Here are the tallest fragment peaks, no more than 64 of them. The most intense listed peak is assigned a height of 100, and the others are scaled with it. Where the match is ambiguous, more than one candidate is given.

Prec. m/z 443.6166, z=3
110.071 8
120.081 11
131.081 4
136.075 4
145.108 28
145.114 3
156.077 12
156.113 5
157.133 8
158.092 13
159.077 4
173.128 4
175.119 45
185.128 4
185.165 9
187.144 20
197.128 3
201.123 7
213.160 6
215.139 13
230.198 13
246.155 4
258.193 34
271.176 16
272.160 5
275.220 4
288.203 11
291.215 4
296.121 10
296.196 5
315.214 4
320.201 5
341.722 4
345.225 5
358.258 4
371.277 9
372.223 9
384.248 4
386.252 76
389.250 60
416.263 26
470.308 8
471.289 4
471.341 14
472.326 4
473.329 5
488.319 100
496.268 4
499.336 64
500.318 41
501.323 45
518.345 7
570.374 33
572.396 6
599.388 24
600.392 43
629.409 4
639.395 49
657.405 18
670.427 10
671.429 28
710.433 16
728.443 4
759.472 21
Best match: (+144.10)-LQLASAIVTLR
Conf.: 0.99
PTMs: an iTRAQ 4-plex tag on the N-terminus | Theoretical neutral mass: 1327.8309 Da | Share of listed intensity explained: 68% | Cleavages seen: 10 of 10 | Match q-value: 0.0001 | Neutral mass: 1327.828 Da | Order not shown by the fragments: none
Fragment ions: 131.08 internal AS-CO, 145.11 intact tag, 157.13 internal LA-CO, 158.09 y1-NH3, 159.08 internal AS, 173.13 internal VT-CO, 175.12 y1, 185.13 internal LA, 185.17 internal IV-CO, 187.14 internal TL-CO, 197.13 internal TL-H2O, 201.12 internal VT, 213.16 internal IV, 215.14 internal TL, 230.20 a1, 258.19 b1, 271.18 y2-NH3, 272.16 internal LAS, 288.20 y2, 358.26 a2, 372.22 y3-NH3, 386.25 b2, 389.25 y3, 470.31 y4-H2O, 471.29 y4-NH3, 471.34 a3, 488.32 y4, 499.34 b3, 570.37 b4, 629.41 a5, 639.40 b5-H2O, 657.41 b5, 710.43 b6-H2O, 728.44 b6, 759.47 y7

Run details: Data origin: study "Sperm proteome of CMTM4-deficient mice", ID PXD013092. The biological material was derived from Mus musculus. Recorded for this sample: material: sperm; itraq mix: Cmtm4 knockout and wild type. Digested with trypsin. The instrument used was Q Exactive.